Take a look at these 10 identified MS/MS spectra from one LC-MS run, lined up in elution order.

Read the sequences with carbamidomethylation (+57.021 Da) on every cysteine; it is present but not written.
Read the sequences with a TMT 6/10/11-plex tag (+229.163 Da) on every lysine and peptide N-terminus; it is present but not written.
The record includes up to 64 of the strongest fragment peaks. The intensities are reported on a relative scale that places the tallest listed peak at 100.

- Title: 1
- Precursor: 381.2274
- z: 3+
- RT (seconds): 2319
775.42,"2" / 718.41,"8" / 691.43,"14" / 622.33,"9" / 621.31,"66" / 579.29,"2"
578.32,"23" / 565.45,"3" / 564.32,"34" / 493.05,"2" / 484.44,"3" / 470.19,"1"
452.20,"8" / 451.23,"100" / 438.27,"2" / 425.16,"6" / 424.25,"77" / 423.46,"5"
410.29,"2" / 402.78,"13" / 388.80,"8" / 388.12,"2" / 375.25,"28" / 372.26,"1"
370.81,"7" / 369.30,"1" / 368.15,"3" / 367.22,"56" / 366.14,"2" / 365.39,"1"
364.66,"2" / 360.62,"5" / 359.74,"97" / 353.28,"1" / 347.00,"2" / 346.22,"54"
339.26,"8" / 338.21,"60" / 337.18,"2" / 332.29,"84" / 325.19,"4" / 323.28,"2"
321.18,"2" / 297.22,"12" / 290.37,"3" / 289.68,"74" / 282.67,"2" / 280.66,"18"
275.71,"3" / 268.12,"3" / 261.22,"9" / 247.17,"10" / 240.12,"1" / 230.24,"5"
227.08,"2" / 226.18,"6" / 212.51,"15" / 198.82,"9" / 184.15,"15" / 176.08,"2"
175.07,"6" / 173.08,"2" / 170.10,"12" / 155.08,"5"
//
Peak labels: 175.07 (y1), 338.21 (y2), 451.23 (y3), 226.18 (y3++), 564.32 (y4), 282.67 (y4++), 621.31 (y5), 718.41 (y6), 359.74 (y6++), 775.42 (y7), 367.22 (b1), 184.15 (b1++), 424.25 (b2), 212.51 (b2++), 261.22 (b3++), 578.32 (b4), 289.68 (b4++), 691.43 (b5), 346.22 (b5++), 402.78 (b6++), 484.44 (b7++), 280.66 (b4-H2O++), 375.25 (prec-H2O+++), 368.15 (b1 isotope), 425.16 (b2 isotope), 452.20 (y3 isotope), 565.45 (y4 isotope), 579.29 (b4 isotope), 622.33 (y5 isotope)
Rank 1: HGPGLIYR [secure]
Formula: C50[13C]4H85N14[15N]O12
Calculated mass: 1140.6607 Da
Bond coverage: 7 of 7
From protein: Alpha-2-HS-glycoprotein (AHSG, P02765)
Protein's organism: Homo sapiens
Measured neutral mass: 1140.660 Da
Termini: one end was not made by the enzyme

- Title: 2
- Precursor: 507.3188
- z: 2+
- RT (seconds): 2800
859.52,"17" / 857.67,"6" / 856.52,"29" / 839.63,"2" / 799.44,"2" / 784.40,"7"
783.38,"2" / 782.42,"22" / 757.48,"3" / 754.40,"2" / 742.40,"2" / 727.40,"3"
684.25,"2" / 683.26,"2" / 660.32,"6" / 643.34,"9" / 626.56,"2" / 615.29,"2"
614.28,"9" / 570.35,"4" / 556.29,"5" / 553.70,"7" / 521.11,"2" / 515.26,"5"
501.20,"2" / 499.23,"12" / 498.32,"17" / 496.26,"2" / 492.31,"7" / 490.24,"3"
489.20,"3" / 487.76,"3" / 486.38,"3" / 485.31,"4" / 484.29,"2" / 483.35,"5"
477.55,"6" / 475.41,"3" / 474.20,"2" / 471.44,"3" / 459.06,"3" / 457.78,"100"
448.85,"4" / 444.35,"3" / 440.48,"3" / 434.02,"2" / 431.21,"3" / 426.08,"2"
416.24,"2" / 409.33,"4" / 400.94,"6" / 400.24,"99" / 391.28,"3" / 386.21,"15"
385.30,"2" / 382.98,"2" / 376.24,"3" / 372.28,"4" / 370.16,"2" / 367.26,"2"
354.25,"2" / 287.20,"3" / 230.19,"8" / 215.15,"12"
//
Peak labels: 215.15 (y2), 515.26 (y5), 614.28 (y6), 727.40 (y7), 287.20 (b1), 400.24 (b2), 556.29 (b4), 643.34 (b5), 799.44 (b6), 354.25 (y3-NH3), 782.42 (b6-NH3), 372.28 (a2), 498.32 (prec-H2O++), 615.29 (y6 isotope), 783.38 (b6-NH3 isotope)
Rank 1: GLVGSRPV [secure]
Formula: C42[13C]4H81N12[15N]O12
Calculated mass: 1012.6232 Da
Bond coverage: 6 of 7
From protein: Mucin-5B (MUC5B, Q9HC84)
Protein's organism: Homo sapiens
Measured neutral mass: 1012.623 Da
Termini: one end was not made by the enzyme

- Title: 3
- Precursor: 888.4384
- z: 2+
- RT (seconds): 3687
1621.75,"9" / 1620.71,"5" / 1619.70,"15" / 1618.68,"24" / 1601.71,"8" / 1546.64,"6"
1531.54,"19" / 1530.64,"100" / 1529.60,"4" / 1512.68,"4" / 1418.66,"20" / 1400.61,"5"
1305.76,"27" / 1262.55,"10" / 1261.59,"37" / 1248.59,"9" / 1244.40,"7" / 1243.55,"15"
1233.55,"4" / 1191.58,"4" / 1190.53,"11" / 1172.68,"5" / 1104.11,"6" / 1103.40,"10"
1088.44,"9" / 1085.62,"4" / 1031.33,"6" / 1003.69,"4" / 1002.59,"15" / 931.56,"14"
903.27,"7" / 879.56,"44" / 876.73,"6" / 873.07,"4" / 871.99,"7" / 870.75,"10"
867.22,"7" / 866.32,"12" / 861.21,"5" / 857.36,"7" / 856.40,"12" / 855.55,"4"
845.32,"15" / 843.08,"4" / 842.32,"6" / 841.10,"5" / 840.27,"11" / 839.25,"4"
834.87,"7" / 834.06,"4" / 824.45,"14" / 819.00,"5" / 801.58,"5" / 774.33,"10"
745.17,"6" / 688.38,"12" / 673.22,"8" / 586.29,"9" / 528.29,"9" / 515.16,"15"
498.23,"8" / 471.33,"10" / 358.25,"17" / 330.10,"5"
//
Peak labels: 515.16 (y5), 586.29 (y6), 673.22 (y7), 774.33 (y8), 845.32 (y9), 1031.33 (y10), 1088.44 (y11), 1248.59 (y12), 1305.76 (y13), 1418.66 (y14), 358.25 (b1), 471.33 (b2), 528.29 (b3), 688.38 (b4), 931.56 (b6), 1002.59 (b7), 1103.40 (b8), 1190.53 (b9), 1261.59 (b10), 1530.64 (b13), 1601.71 (b14), 498.23 (y5-NH3), 1400.61 (y14-H2O), 1085.62 (b8-H2O), 1172.68 (b9-H2O), 1243.55 (b10-H2O), 1512.68 (b13-H2O), 330.10 (a1), 1233.55 (a10), 879.56 (prec-H2O++), 1003.69 (b7 isotope), 1191.58 (b9 isotope), 1244.40 (b10-H2O isotope), 1262.55 (b10 isotope), 1531.54 (b13 isotope)
Rank 1: QLGCGWATSAPGN[Deamidated]AR [secure]
Formula: C72[13C]4H119N22[15N]O24S
Calculated mass: 1774.8624 Da
Bond coverage: 12 of 14
From protein: Scavenger receptor cysteine-rich domain-containing protein DMBT1 (DMBT1, Q9UGM3)
Protein's organism: Homo sapiens
Measured neutral mass: 1774.862 Da

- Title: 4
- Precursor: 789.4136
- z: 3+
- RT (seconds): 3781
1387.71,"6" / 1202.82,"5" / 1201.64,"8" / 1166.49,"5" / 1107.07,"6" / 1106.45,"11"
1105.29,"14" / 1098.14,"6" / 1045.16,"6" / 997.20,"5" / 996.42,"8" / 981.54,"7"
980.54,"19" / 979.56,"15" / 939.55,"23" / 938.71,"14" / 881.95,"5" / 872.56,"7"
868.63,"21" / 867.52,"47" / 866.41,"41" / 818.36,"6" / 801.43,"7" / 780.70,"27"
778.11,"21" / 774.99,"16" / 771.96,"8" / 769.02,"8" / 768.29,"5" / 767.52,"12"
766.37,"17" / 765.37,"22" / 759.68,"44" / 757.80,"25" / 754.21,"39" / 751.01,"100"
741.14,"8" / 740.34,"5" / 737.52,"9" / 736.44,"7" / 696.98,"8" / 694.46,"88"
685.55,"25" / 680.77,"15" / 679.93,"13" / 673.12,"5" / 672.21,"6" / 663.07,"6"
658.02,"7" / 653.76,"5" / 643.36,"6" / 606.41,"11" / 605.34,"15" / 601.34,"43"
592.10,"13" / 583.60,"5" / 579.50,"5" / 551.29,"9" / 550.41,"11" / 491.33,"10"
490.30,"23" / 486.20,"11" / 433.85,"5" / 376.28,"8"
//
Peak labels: 376.28 (y1), 490.30 (y2), 605.34 (y3), 765.37 (y4), 866.41 (y5), 433.85 (y5++), 979.56 (y6), 550.41 (b8++), 801.43 (b12++), 938.71 (b14++), 736.44 (b5-H2O), 737.52 (b5-NH3), 491.33 (y2 isotope)
Rank 1: RLASPSEETWITCDNK selected as M+1 [secure]
Formula: C96[13C]8H167N25[15N]2O33S
Calculated mass: 2364.2149 Da
Bond coverage: 7 of 15
From protein: Scavenger receptor cysteine-rich type 1 protein M130 (CD163, Q86VB7)
Protein's organism: Homo sapiens
Measured neutral mass: 2365.219 Da (M+1 peak)

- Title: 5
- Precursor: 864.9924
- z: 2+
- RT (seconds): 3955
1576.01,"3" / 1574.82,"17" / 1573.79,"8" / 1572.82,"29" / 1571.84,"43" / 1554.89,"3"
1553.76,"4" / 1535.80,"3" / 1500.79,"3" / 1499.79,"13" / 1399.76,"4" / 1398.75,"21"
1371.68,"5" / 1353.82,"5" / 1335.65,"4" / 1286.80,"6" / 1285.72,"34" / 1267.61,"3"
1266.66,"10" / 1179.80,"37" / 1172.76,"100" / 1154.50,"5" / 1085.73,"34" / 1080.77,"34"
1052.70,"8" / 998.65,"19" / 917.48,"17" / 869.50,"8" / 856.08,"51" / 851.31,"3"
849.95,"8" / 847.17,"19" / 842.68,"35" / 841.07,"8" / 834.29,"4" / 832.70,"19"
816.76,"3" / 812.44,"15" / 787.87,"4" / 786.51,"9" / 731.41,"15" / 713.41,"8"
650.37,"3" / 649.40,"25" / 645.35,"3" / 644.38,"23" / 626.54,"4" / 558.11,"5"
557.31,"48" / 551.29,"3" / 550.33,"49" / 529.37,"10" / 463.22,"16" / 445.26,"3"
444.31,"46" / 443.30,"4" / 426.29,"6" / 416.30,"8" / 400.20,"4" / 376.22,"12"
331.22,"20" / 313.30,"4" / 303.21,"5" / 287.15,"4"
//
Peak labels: 376.22 (y1), 463.22 (y2), 550.33 (y3), 649.40 (y4), 812.44 (y5), 869.50 (y6), 998.65 (y7), 1085.73 (y8), 1172.76 (y9), 1285.72 (y10), 1398.75 (y11), 331.22 (b1), 444.31 (b2), 557.31 (b3), 644.38 (b4), 731.41 (b5), 917.48 (b7), 1179.80 (b9), 1266.66 (b10), 1353.82 (b11), 1154.50 (y9-H2O), 426.29 (b2-H2O), 626.54 (b4-H2O), 713.41 (b5-H2O), 1335.65 (b11-H2O), 303.21 (a1), 416.30 (a2), 529.37 (a3), 856.08 (prec-H2O++), 551.29 (y3 isotope), 645.35 (b4 isotope), 650.37 (y4 isotope), 1286.80 (y10 isotope), 1399.76 (y11 isotope)
Rank 1: TLISSEGYVSSK [secure]
Formula: C71[13C]8H131N15[15N]2O25
Calculated mass: 1727.9711 Da
Bond coverage: 11 of 11
From protein: Polymeric immunoglobulin receptor (PIGR, P01833)
Protein's organism: Homo sapiens
Measured neutral mass: 1727.970 Da
Termini: one end was not made by the enzyme

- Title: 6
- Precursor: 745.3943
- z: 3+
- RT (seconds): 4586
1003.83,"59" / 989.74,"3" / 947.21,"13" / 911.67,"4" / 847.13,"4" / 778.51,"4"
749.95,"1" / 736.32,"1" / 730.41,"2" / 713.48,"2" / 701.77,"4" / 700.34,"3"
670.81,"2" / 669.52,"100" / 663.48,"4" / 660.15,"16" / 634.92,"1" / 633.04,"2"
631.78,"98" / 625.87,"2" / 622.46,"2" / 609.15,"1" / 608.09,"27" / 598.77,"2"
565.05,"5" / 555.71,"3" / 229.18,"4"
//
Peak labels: 229.18 (y2), 700.34 (b8++), 778.51 (b10++), 847.13 (b11++), 565.05 (b11+++), 911.67 (b12++), 608.09 (b12+++), 947.21 (b13++), 631.78 (b13+++), 1003.83 (b14++), 669.52 (b14+++), 701.77 (b15+++)
Rank 1: KGETFSCMVGHEALPL [secure]
Formula: C93[13C]8H162N22[15N]2O28S2
Calculated mass: 2233.1641 Da
Bond coverage: 7 of 15
Measured neutral mass: 2233.161 Da
Termini: one end was not made by the enzyme

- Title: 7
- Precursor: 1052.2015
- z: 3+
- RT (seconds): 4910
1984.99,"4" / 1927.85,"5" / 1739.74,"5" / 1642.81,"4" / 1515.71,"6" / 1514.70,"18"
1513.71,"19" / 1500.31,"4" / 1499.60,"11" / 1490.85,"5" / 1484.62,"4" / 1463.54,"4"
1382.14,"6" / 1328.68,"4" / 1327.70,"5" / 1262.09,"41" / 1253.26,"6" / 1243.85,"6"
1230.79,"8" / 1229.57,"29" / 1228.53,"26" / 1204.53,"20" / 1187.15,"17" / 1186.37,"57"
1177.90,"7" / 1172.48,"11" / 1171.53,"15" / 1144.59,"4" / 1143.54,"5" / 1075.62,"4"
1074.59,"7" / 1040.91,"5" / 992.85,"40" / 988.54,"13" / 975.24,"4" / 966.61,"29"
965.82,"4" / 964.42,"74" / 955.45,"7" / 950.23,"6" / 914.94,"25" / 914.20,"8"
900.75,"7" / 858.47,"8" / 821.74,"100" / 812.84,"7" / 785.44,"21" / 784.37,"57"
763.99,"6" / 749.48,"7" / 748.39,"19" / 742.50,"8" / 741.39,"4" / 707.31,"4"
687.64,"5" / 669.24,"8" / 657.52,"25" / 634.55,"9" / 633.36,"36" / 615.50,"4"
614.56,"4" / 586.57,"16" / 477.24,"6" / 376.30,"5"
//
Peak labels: 376.30 (y1), 477.24 (y2), 633.36 (y4), 748.39 (y5), 1074.59 (y8), 1171.53 (y9), 586.57 (y9++), 1228.53 (y10), 1327.70 (y11), 1513.71 (y12), 1186.37 (y18++), 1243.85 (y19++), 669.24 (b3), 784.37 (b4), 657.52 (b7++), 763.99 (b9++), 821.74 (b10++), 914.94 (b11++), 964.42 (b12++), 992.85 (b13++), 1040.91 (b14++), 1204.53 (b17++), 1262.09 (b18++), 634.55 (y4 isotope), 749.48 (y5 isotope), 785.44 (b4 isotope), 1075.62 (y8 isotope), 1172.48 (y9 isotope), 1328.68 (y11 isotope), 1514.70 (y12 isotope)
Rank 1: YFEN[Deamidated]GKDVNDWVGPPNDN[Deamidated]GVTK [secure]
Formula: C133[13C]12H215N30[15N]3O45
Calculated mass: 3153.5863 Da
Bond coverage: 13 of 21
From protein: Alpha-amylase 1A (AMY1A, P0DUB6)
Protein's organism: Homo sapiens
Measured neutral mass: 3153.583 Da

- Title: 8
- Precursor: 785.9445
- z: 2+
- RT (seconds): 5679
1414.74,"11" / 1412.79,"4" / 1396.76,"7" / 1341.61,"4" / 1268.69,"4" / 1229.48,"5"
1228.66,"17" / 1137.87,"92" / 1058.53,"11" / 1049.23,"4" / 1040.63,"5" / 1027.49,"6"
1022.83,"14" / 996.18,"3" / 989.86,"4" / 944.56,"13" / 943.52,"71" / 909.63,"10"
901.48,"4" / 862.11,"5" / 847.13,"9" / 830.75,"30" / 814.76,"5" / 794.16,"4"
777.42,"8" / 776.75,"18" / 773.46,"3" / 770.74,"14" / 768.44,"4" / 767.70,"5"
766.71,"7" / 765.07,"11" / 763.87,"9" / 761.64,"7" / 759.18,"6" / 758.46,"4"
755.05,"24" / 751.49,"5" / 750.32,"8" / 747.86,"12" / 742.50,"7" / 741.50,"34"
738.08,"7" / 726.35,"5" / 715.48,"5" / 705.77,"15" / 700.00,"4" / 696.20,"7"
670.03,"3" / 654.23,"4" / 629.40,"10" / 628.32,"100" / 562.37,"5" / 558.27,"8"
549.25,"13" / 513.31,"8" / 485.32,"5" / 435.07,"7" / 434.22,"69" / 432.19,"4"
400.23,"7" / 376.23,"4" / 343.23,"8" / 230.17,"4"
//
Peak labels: 434.22 (y3), 549.25 (y4), 943.52 (y8), 1058.53 (y9), 1228.66 (y11), 343.23 (b1), 400.23 (b2), 513.31 (b3), 628.32 (b4), 741.50 (b5), 909.63 (b7), 1022.83 (b8), 1137.87 (b9), 1268.69 (b10), 1396.76 (b11), 1040.63 (y9-H2O), 485.32 (a3), 776.75 (prec-H2O++), 435.07 (y3 isotope), 629.40 (b4 isotope), 742.50 (b5 isotope), 944.56 (y8 isotope), 1229.48 (y11 isotope)
Rank 1: IGLDLPALN[Deamidated]MQR [secure]
Formula: C66[13C]4H120N17[15N]O20S
Calculated mass: 1569.8752 Da
Bond coverage: 10 of 11
From protein: Myeloperoxidase (MPO, P05164)
Protein's organism: Homo sapiens
Measured neutral mass: 1569.874 Da

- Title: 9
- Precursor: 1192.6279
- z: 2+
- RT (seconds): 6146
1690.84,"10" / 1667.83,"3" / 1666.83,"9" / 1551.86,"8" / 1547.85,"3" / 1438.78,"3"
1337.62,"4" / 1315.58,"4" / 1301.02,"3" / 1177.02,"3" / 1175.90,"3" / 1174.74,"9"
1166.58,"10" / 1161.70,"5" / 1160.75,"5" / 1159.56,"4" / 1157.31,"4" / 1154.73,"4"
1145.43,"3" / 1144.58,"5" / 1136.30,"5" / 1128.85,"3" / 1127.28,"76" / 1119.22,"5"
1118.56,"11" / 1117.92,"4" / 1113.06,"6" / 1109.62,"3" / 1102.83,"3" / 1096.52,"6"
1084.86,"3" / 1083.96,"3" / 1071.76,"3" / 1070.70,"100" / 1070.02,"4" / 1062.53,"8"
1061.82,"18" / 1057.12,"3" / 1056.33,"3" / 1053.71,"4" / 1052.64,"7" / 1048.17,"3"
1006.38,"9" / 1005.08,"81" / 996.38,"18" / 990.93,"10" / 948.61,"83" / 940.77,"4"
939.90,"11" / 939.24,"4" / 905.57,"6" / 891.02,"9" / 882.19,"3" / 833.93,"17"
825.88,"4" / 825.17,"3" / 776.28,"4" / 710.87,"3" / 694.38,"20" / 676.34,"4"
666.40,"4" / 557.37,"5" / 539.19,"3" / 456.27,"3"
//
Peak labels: 1161.70 (y10), 1690.84 (y15), 456.27 (b2), 557.37 (b3), 694.38 (b4), 905.57 (b6), 1052.64 (b7), 1166.58 (b8), 1337.62 (b10), 1438.78 (b11), 1551.86 (b12), 1666.83 (b13), 833.93 (b13++), 891.02 (b14++), 948.61 (b15++), 1005.08 (b16++), 1070.70 (b17++), 1127.28 (b18++), 1144.58 (y10-NH3), 1315.58 (y12-NH3), 666.40 (a4), 1053.71 (b7 isotope), 1145.43 (y10-NH3 isotope), 1667.83 (b13 isotope)
Rank 1: IITHPNFNGNTLDNDIMLI [secure]
Formula: C103[13C]4H171N26[15N]O32S
Calculated mass: 2383.2409 Da
Bond coverage: 16 of 18
From protein: Trypsin (P00761)
Protein's organism: Sus scrofa
Measured neutral mass: 2383.241 Da
Termini: one end was not made by the enzyme

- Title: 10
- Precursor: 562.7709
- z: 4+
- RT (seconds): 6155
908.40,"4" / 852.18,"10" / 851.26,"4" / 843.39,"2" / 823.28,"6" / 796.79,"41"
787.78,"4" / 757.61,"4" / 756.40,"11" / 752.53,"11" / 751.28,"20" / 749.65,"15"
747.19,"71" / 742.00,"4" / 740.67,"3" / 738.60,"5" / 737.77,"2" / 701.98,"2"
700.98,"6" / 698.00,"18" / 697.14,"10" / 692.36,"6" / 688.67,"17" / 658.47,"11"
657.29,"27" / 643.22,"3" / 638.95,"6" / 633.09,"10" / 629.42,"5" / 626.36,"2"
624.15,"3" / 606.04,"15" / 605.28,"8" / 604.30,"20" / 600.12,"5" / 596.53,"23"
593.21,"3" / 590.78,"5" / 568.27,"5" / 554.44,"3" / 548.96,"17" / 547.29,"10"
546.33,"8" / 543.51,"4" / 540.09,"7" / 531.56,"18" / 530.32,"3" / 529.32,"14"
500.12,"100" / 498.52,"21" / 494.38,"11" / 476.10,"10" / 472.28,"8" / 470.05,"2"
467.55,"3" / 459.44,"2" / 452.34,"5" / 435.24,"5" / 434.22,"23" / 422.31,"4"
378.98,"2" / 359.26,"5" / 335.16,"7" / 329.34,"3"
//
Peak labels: 335.16 (y2), 434.22 (y3), 547.29 (y4), 604.30 (y5), 751.28 (y6), 697.14 (y11++), 747.19 (y12++), 796.79 (y13++), 359.26 (b1), 472.28 (b2), 529.32 (b3), 657.29 (b4), 756.40 (b5), 749.65 (b11++), 500.12 (y8-H2O++ or b11+++), 435.24 (y3 isotope), 605.28 (y5 isotope), 658.47 (b4 isotope)
Rank 1: ELGQVVECSLDFGLVCR with a calcium ion in place of two protons (+37.947 Da) (unlocalised) [probable]
From protein: Mucin-5B (MUC5B, Q9HC84)
Protein's organism: Homo sapiens
Measured neutral mass: 2247.054 Da

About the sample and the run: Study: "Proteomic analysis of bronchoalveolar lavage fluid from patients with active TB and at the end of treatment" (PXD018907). Source organism: Homo sapiens. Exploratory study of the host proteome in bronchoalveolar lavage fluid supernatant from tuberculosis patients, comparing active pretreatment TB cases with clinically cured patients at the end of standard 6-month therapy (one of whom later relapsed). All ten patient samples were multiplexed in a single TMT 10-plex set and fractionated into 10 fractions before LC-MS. Enzymatic digestion was performed using trypsin. Instrument = Orbitrap Fusion Lumos; fragmentation = CID. Fragment m/z values are accurate only to about 0.5.